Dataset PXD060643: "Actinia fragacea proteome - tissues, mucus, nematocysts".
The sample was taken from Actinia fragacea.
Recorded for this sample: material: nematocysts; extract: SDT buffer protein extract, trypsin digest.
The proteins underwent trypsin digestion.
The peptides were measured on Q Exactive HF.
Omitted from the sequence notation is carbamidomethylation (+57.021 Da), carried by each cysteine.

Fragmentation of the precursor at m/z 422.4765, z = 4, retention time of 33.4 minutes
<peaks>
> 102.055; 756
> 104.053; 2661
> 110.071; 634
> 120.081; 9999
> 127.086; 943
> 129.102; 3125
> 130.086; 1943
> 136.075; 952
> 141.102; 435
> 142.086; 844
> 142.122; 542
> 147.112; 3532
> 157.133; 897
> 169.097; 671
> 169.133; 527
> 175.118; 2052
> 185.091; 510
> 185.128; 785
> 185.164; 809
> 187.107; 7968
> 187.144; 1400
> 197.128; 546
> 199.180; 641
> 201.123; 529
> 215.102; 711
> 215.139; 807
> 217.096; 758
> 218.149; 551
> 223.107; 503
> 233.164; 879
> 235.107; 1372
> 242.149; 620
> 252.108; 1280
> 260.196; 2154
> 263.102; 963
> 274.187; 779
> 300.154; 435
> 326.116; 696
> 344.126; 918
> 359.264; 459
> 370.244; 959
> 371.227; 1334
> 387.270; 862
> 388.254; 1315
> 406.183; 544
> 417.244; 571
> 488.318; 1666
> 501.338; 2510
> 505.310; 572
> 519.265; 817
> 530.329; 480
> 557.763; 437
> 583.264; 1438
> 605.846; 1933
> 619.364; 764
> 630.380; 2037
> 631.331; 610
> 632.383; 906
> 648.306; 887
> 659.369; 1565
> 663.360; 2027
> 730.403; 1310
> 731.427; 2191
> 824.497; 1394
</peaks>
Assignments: y1 +K 147.112, y2 +L 260.196, y3 +V 359.264, y7 824.497, y9++ +GK 505.310, y11++ +SN 605.846, y12++ +D 663.360, b2 +DV 215.102, y1-H2O 129.102, y1-NH3 130.086, a2 187.107, Imm-F 120.081
Peptide call: DVFDSNGKPRPDVLK
Assignment confidence: secure
Modifications: none | Calculated monoisotopic mass: 1685.8737 Da | Precursor error: +1.9 ppm | Bond coverage: 8 of 14 | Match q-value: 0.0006